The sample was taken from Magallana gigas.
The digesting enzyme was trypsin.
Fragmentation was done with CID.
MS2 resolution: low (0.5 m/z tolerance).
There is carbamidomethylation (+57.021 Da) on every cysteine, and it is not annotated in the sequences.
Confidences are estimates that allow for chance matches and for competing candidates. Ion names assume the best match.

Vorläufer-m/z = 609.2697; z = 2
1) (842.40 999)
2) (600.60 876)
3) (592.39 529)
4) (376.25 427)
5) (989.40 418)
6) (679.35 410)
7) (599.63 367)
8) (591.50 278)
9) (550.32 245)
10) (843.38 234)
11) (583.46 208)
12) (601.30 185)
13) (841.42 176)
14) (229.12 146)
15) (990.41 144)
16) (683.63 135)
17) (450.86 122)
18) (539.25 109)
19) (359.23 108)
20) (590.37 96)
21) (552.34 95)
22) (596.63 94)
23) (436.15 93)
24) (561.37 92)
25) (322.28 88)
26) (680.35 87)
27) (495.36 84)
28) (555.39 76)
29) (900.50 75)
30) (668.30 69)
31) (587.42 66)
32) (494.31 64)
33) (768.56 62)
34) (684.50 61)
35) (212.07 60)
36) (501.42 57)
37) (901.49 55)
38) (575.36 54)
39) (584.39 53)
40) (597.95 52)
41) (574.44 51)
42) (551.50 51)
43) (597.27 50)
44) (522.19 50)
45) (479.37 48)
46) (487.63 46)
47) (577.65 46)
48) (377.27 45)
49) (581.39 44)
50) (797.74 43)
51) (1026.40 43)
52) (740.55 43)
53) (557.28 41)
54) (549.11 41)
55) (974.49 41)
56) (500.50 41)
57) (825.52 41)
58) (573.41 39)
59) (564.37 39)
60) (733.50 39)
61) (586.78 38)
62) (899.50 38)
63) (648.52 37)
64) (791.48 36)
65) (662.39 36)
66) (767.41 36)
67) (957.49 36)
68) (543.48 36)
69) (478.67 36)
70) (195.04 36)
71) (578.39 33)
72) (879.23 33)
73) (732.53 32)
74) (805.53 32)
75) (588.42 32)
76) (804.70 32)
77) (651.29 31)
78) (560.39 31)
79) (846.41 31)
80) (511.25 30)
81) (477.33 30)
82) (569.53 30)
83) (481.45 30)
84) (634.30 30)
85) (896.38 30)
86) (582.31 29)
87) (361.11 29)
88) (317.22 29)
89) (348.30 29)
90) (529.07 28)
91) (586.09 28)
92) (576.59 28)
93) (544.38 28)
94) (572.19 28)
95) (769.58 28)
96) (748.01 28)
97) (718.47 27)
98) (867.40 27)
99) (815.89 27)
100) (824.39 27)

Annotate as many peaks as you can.
322.28 [y2], 436.15 [y3], 550.32 [y4], 679.35 [y5], 842.40 [y6], 989.40 [y7], 495.36 [y7 2+], 552.34 [y8 2+], 229.12 [b2], 376.25 [b3], 539.25 [b4], 668.30 [b5], 896.38 [b7], 824.39 [y6-H2O], 212.07 [b2-NH3], 359.23 [b3-NH3], 522.19 [b4-NH3], 651.29 [b5-NH3], 1026.40 [b8-NH3], 600.60 [precursor-H2O 2+], 377.27 [b3 M+1], 551.50 [y4 M+1], 680.35 [y5 M+1], 843.38 [y6 M+1], 990.41 [y7 M+1]

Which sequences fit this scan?
NNFYENNFR
Certainty: 99%

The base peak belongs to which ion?
Ion: y6. m/z: 842.40. Corresponds to the last 6 residues (YENNFR), charge 1+.